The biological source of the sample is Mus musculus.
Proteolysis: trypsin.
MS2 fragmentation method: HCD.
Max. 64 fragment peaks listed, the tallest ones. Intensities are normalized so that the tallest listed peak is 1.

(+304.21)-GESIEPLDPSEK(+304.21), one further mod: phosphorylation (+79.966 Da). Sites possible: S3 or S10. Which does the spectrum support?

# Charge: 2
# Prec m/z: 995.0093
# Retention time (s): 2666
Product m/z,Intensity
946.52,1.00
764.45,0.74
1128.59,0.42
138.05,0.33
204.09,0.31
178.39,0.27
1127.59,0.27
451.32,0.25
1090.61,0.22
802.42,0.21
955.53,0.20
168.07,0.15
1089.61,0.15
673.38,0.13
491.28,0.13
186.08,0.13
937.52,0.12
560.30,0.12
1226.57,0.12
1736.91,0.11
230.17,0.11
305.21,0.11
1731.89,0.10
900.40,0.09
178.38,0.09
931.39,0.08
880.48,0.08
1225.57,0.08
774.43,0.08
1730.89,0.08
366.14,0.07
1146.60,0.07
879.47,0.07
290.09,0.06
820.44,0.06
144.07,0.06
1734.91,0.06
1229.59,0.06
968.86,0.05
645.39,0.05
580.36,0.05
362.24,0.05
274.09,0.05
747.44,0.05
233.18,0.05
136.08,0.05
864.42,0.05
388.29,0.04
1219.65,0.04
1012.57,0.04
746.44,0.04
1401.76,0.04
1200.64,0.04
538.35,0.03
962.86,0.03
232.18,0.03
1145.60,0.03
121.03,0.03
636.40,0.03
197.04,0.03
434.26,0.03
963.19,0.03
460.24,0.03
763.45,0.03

Site assignment: S3 ((+304.21)-GES(+79.97)IEPLDPSEK(+304.21)). A modification at S3 accounts for y4+ at 764.45, b5+ at 900.40 and y7+ at 1089.61, whereas one at S10 does not.

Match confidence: 99%
Ions assigned: [(451.32, "y1+"), (580.36, "y2+"), (764.45, "y4+"), (879.47, "y5+"), (1089.61, "y7+"), (362.24, "b1+"), (491.28, "b2+"), (900.40, "b5+"), (1225.57, "b8+"), (746.44, "y4-H2O+"), (1200.64, "y8-H2O+"), (560.30, "b3-H3PO4+"), (673.38, "b4-H3PO4+"), (802.42, "b5-H3PO4+"), (1012.57, "b7-H3PO4+"), (1127.59, "b8-H3PO4+"), (305.21, "intact tag")]